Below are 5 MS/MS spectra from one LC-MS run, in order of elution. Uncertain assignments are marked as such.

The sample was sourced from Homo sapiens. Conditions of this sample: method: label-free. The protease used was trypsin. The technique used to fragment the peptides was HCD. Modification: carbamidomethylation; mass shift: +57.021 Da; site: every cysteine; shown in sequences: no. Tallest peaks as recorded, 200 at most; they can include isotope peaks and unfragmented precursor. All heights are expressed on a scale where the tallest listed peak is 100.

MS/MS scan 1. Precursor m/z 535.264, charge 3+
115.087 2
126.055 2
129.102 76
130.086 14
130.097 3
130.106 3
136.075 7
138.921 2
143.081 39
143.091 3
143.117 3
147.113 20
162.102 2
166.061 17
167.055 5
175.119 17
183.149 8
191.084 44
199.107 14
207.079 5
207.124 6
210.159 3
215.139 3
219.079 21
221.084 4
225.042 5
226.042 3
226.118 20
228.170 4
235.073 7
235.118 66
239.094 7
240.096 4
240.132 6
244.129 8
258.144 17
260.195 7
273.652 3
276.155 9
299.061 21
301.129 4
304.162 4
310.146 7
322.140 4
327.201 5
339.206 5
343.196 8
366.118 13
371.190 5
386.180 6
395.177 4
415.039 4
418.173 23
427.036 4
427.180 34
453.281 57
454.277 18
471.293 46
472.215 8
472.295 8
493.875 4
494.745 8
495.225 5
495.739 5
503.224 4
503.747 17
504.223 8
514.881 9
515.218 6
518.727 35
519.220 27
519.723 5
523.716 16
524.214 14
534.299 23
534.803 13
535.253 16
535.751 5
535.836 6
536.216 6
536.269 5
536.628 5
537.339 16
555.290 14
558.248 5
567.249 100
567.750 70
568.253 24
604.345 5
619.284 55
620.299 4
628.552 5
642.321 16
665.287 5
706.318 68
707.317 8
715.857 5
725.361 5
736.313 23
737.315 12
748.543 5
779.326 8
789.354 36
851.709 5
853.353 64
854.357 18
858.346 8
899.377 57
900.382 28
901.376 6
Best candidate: KVKDPHYAEMEEK
Reliability: firm, 99%
PTMs: none; Chemical formula: C70H110N18O23S; Calculated mass: 1602.7712 Da; Explained intensity: 39%; Source protein: Chromodomain-helicase-DNA-binding protein 3 (CHD3, Q12873); Protein's organism: Homo sapiens; Stretches of unproven order: K1-V2, K3-D4, E9-E11
Peak labels: 147.113 y1, 276.155 y2, 665.287 y5, 736.313 y6, 899.377 y7, 518.727 y8^2+, 567.249 y9^2+, 228.170 b2, 471.293 b4, 129.102 y1-H2O, 130.086 y1-NH3, 258.144 y2-H2O, 519.220 y4-NH3, 558.248 y9-H2O^2+, 210.159 b2-H2O, 453.281 b4-H2O, 343.196 internal VKD, 136.075 Y immonium, 130.106 y1-H2O M+1, 472.295 b4 M+1, 567.750 y9^2+ M+1, 568.253 y9^2+ M+2, 737.315 y6 M+1, 900.382 y7 M+1

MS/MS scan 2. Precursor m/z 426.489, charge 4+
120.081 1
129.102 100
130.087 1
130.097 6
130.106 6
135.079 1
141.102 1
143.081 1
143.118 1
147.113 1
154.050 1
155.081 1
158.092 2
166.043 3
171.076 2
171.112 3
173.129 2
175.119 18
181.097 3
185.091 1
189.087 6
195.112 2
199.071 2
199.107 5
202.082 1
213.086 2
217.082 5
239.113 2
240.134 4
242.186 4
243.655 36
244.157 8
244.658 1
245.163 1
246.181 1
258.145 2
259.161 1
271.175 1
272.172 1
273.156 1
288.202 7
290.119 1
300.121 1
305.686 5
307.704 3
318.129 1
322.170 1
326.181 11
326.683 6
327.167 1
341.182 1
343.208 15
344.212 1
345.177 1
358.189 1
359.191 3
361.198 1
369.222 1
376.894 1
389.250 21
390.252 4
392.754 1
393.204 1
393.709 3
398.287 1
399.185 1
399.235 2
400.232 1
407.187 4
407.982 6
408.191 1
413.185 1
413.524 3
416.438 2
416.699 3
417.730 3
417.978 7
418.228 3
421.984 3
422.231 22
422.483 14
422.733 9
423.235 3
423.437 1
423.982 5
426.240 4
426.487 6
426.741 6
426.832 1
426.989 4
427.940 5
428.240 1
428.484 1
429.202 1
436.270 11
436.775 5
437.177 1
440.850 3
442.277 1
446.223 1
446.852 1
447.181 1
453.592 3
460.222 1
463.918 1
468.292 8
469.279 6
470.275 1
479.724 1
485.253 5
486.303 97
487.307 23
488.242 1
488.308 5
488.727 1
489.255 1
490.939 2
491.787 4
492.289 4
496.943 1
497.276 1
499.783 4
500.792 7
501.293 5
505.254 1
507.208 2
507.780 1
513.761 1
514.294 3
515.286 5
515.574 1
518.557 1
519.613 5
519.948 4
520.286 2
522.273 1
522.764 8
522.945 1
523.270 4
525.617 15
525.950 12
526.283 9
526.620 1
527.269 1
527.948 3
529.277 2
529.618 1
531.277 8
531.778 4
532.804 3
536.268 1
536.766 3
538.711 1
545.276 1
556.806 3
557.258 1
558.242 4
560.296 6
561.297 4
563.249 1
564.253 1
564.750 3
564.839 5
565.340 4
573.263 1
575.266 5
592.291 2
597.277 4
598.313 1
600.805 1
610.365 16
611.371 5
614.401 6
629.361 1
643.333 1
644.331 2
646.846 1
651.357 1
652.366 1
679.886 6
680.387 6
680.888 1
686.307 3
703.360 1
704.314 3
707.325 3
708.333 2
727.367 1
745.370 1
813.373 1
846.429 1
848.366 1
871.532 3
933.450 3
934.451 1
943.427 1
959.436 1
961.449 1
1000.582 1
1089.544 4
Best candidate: KSETEKESGLKPTLR
Reliability: firm, 99%
PTMs: none; Chemical formula: C72H127N21O26; Calculated mass: 1701.9261 Da; Explained intensity: 54%; Source protein: Zinc finger protein 106 (ZNF106, Q9H2Y7); Protein's organism: Homo sapiens; Stretches of unproven order: S2-E3
Peak labels: 175.119 y1, 288.202 y2, 389.250 y3, 486.303 y4, 243.655 y4^2+, 614.401 y5, 307.704 y5^2+, 392.754 y7^2+, 871.532 y8, 436.270 y8^2+, 1000.582 y9, 500.792 y9^2+, 564.839 y10^2+, 376.894 y10^3+, 629.361 y11^2+, 679.886 y12^2+, 453.592 y12^3+, 525.617 y14^3+, 345.177 b3, 446.223 b4, 575.266 b5, 703.360 b6, 460.222 b8^2+, 488.727 b9^2+, 1089.544 b10, 545.276 b10^2+, 158.092 y1-NH3, 271.175 y2-NH3, 468.292 y4-H2O, 469.279 y4-NH3, 491.787 y9-H2O^2+, 199.107 b2-NH3, 327.167 b3-H2O, 557.258 b5-H2O, 558.242 b5-NH3, 959.436 b9-NH3, 479.724 b9-H2O^2+, 536.268 b10-H2O^2+, 536.766 b10-NH3^2+, 600.805 b11-NH3^2+, 418.228 a4, 421.984 precursor-H2O^4+, 422.231 precursor-NH3^4+, 426.487 precursor^4+, 143.118 internal GL-CO, 171.112 internal GL, 189.087 internal SE-CO, 199.071 internal SE-H2O, 217.082 internal SE, 240.134 internal EK-H2O, 242.186 internal LK, 258.145 internal EK, 300.121 internal SET-H2O, 318.129 internal SET, 341.182 internal TEK-H2O, 359.191 internal TEK, 244.157 y4^2+ M+1, 244.658 y4^2+ M+2, 390.252 y3 M+1, 422.483 precursor-NH3^4+ M+1, 422.733 precursor-NH3^4+ M+2, 426.741 precursor^4+ M+1, 426.989 precursor^4+ M+2, 436.775 y8^2+ M+1, 487.307 y4 M+1, 488.308 y4 M+2, 492.289 y9-H2O^2+ M+1, 501.293 y9^2+ M+1, 525.950 y14^3+ M+1, 526.283 y14^3+ M+2, 526.620 y14^3+ M+3, 565.340 y10^2+ M+1, 680.387 y12^2+ M+1, 680.888 y12^2+ M+2

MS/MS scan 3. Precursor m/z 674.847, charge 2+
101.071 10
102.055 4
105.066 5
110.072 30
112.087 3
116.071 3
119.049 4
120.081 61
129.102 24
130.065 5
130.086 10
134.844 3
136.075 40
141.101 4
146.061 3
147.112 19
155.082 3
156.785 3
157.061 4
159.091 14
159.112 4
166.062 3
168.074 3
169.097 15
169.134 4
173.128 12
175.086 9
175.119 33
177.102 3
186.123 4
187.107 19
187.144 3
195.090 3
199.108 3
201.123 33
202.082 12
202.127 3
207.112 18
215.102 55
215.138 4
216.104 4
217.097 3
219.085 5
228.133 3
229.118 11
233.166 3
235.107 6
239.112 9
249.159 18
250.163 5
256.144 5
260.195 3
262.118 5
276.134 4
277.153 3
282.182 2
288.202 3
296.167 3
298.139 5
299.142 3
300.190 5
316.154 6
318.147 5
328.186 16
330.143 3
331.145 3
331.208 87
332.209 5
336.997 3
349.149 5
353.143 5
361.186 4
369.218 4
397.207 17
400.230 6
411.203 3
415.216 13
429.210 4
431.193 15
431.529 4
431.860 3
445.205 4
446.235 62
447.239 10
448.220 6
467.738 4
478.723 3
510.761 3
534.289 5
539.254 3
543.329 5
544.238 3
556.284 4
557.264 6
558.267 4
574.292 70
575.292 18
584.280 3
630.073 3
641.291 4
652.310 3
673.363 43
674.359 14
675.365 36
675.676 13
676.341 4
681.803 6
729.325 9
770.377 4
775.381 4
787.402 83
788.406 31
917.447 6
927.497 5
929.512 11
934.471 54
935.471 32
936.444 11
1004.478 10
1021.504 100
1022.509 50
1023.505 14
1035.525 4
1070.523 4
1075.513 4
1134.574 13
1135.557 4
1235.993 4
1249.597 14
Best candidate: VDISFNVQN(deam)GVR
Reliability: firm, 99%
PTMs: deamidation on N9; Chemical formula: C58H93N17O20; Calculated mass: 1347.6783 Da; Explained intensity: 62%; Source protein: Terminal nucleotidyltransferase 4B (TENT4B, Q8NDF8); Protein's organism: Homo sapiens; Stretches of unproven order: V1-D2, N6-V7
Peak labels: 175.119 y1, 331.208 y3, 446.235 y4, 574.292 y5, 787.402 y7, 934.471 y8, 467.738 y8^2+, 1021.504 y9, 215.102 b2, 328.186 b3, 415.216 b4, 1075.513 b10, 429.210 y4-NH3, 557.264 y5-NH3, 770.377 y7-NH3, 917.447 y8-NH3, 1004.478 y9-NH3, 397.207 b4-H2O, 187.107 a2, 300.190 a3, 173.128 internal IS-CO, 201.123 internal IS, 207.112 internal SF-CO, 217.097 internal SF-H2O, 228.133 internal VQ, 229.118 internal DI, 235.107 internal SF, 262.118 internal FN, 349.149 internal SFN, 361.186 internal FNV, 448.220 internal SFNV, 101.071 Q immonium, 112.087 R-NH3 immonium, 120.081 F immonium, 202.127 internal IS M+1, 216.104 b2 M+1, 332.209 y3 M+1, 447.239 y4 M+1, 558.267 y5-NH3 M+1, 575.292 y5 M+1, 788.406 y7 M+1, 935.471 y8 M+1, 1022.509 y9 M+1, 1023.505 y9 M+2

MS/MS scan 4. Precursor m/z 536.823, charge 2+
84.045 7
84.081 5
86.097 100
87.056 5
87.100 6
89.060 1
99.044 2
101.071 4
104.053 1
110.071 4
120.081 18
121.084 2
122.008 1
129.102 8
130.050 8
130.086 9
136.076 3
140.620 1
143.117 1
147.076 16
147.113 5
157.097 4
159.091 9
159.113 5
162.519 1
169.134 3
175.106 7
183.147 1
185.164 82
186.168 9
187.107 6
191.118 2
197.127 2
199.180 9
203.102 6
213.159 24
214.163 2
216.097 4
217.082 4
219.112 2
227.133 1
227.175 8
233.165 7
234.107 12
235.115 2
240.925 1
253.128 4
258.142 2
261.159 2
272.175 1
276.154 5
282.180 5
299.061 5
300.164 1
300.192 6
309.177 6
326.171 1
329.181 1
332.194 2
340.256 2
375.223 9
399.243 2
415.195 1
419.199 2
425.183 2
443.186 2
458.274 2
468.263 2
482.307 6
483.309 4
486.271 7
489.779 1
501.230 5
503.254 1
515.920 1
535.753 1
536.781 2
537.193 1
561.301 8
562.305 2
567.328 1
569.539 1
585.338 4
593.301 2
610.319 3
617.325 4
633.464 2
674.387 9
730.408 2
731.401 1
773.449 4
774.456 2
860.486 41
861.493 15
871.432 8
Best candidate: LVSVLWVEK
Reliability: firm, 99%
PTMs: none; Chemical formula: C52H85N11O13; Calculated mass: 1071.6328 Da; Explained intensity: 63%; Source protein: Microcephalin (MCPH1, Q8NEM0); Protein's organism: Homo sapiens; Stretches of unproven order: L1-V2
Peak labels: 147.113 y1, 276.154 y2, 375.223 y3, 561.301 y4, 674.387 y5, 773.449 y6, 860.486 y7, 213.159 b2, 300.192 b3, 129.102 y1-H2O, 130.086 y1-NH3, 258.142 y2-H2O, 329.181 y5-NH3^2+, 282.180 b3-H2O, 185.164 a2, 159.113 internal VS-CO, 187.107 internal VS, 415.195 internal WVE, 486.271 internal SVLW, 84.045 E-H2O immonium, 84.081 K-NH3 immonium, 86.097 L/I immonium, 159.091 W immonium, 87.100 L/I immonium M+1, 186.168 a2 M+1, 214.163 b2 M+1, 562.305 y4 M+1, 774.456 y6 M+1, 861.493 y7 M+1

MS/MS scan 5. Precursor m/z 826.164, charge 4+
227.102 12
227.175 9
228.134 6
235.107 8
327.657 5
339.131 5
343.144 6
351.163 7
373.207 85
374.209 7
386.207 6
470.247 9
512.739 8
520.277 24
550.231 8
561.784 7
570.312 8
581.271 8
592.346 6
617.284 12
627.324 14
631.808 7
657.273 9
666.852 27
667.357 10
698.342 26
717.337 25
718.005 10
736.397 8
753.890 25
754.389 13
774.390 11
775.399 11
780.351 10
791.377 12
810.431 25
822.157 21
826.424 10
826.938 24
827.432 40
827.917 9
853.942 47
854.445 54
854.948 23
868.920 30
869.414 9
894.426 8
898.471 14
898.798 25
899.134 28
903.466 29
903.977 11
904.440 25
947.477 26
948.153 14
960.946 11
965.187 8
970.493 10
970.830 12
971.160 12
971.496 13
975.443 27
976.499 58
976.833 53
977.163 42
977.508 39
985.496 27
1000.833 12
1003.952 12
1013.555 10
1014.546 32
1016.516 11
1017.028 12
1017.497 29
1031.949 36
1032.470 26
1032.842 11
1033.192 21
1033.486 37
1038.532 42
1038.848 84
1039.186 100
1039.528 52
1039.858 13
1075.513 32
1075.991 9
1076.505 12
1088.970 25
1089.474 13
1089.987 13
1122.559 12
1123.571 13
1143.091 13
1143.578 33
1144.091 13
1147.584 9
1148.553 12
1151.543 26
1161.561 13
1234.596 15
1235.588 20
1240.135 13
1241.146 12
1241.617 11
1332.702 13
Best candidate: STNASFTLGHGFQFVSLSSPLHNHTLFPEK at M+1
Reliability: tentative, 45%
Next best: STN(deam)ASFTLGHGFQFVSLSSPLHNHTLFPEK - speculative, 25%; STNASFTLGHGFQ(deam)FVSLSSPLHNHTLFPEK - speculative, 20%
Source protein: Zinc finger protein 281 (ZNF281, Q9Y2X9); Protein's organism: Homo sapiens
Peak labels for the first candidate: 373.207 y3, 520.277 y4, 985.496 y8, 1122.559 y9, 561.784 y9^2+, 1332.702 y11, 666.852 y11^2+, 753.890 y13^2+, 810.431 y14^2+, 853.942 y15^2+, 903.466 y16^2+, 1143.091 y20^2+, 1240.135 y22^2+, 898.471 y24^3+, 947.477 y25^3+, 976.499 y26^3+, 1033.486 b20^2+, 854.445 y7-NH3, 374.209 y3 M+1, 667.357 y11^2+ M+1, 754.389 y13^2+ M+1, 898.798 y24^3+ M+1, 899.134 y24^3+ M+2, 976.833 y26^3+ M+1, 977.163 y26^3+ M+2, 1123.571 y9 M+1